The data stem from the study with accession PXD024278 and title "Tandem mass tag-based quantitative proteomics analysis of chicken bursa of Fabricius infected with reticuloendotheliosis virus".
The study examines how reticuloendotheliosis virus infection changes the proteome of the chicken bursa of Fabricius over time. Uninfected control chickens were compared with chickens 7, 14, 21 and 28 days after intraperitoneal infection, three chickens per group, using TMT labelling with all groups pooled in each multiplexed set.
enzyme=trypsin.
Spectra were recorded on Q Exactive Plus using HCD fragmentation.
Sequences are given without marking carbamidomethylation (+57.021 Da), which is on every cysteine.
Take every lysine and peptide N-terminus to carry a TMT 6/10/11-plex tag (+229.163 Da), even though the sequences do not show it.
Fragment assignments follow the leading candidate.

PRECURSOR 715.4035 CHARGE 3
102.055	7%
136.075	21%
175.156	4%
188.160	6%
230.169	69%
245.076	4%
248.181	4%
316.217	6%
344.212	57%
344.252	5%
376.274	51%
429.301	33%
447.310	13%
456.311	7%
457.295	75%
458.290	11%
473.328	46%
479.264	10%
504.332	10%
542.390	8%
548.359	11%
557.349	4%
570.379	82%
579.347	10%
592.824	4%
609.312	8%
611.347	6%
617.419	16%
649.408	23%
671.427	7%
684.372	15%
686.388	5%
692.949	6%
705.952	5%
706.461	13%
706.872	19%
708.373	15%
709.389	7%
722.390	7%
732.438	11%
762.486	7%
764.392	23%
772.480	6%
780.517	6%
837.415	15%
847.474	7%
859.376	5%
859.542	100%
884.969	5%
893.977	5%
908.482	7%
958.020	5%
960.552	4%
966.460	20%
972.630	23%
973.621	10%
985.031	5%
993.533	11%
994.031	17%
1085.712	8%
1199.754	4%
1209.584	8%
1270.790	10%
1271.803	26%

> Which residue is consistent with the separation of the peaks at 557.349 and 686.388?
Gap 129.039: glutamate (E), residue mass 129.043.

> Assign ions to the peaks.
376.274 → y_1
504.332 → y_2
617.419 → y_3
732.438 → y_4
847.474 → y_5
960.552 → y_6
908.482 → y_13^2
458.290 → b_2
557.349 → b_3
686.388 → b_4
479.264 → b_6^2
592.824 → b_8^2
706.872 → b_10^2
764.392 → b_11^2
884.969 → b_13^2
709.389 → p-H2O^3
102.055 → E immonium
230.169 → whole tag

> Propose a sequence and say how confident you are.
VEVERDNLLDDLQK - confident
Likely co-fragmented peptide: NILPITTAK, charge 2, m/z 714.96; its peaks: y_2 447.310, b_2 457.295, y_3 548.359, b_3 570.379, y_4 649.408, y_5 762.486, b_5 780.517, y_6 859.542, y_7 972.630, y_8 1085.712